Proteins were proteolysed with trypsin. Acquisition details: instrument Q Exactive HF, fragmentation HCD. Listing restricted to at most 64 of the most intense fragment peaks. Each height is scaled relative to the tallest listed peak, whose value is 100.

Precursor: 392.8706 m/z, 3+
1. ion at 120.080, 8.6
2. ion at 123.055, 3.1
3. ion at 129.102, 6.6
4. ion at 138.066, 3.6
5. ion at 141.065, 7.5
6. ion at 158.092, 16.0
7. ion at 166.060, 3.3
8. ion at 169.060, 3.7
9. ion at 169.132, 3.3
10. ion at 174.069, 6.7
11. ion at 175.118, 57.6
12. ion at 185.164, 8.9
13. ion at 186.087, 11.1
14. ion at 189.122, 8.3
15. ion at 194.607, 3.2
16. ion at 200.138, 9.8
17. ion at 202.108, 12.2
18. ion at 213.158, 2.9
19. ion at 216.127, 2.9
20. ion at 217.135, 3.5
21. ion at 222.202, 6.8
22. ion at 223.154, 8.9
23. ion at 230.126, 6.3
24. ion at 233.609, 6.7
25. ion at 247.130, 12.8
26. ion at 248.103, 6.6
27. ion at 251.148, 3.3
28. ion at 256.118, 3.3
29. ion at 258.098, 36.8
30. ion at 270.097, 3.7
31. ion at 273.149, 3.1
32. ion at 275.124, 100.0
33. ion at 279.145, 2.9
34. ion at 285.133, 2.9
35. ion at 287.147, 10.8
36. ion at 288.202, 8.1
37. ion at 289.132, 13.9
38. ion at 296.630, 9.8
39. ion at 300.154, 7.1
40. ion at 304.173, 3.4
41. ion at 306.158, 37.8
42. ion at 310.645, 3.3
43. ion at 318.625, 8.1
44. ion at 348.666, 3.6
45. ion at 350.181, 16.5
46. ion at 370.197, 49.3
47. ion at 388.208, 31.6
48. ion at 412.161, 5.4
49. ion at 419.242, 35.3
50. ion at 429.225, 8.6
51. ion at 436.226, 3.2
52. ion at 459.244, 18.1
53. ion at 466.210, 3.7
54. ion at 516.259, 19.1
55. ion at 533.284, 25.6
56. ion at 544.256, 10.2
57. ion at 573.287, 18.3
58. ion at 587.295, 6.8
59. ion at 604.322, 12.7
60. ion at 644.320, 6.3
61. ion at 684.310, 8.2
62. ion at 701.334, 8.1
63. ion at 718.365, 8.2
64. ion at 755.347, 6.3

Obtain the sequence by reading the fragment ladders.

In neutral form, the 3+ precursor at m/z 392.8706 has a mass of 1175.590 Da.

The y ladder begins at 19.018 (water plus a proton) and is read from the C-terminus:
y1 175.118: +156.100 = R
y2 306.158: +131.040 = M
y3 419.242: +113.084 = L/I
y4 533.284: +114.042 = N
y5 604.322: +71.038 = A
y6 718.365: +114.043 = N
The gap from the last y ion to the whole peptide (MH+) is 458.23, which corresponds to a gap that this step does not resolve

Here is the b series, read from the N-terminus and starting from a proton (1.007):
b2 275.124: +274.117 = perhaps H + H
b3 388.208: +113.084 = L/I
b4 459.244: +71.036 = A
b5 573.287: +114.043 = N
b6 644.320: +71.033 = A

What the steps support is {274.117}LANANLMR; they leave the rest open. Leu and Ile weigh the same, so both are written L.

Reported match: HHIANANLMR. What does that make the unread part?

- HH: calculated 274.118, observed 274.117
Total: 1175.598 Da calculated, 1175.590 Da from the precursor.

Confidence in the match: confident
Peak labels:
| m/z | ion |
|---|---|
| 175.118 | y1 |
| 306.158 | y2 |
| 419.242 | y3 |
| 533.284 | y4 |
| 604.322 | y5 |
| 718.365 | y6 |
| 275.124 | b2 |
| 138.066 | b2++ |
| 388.208 | b3 |
| 194.607 | b3++ |
| 459.244 | b4 |
| 230.126 | b4++ |
| 573.287 | b5 |
| 287.147 | b5++ |
| 644.320 | b6 |
| 436.226 | b8++ |
| 158.092 | y1-NH3 |
| 289.132 | y2-NH3 |
| 516.259 | y4-NH3 |
| 587.295 | y5-NH3 |
| 701.334 | y6-NH3 |
| 370.197 | b3-H2O |
| 247.130 | a2 |
| 186.087 | int(AN) |
| 223.154 | int(HI-CO) |
| 251.148 | int(HI) |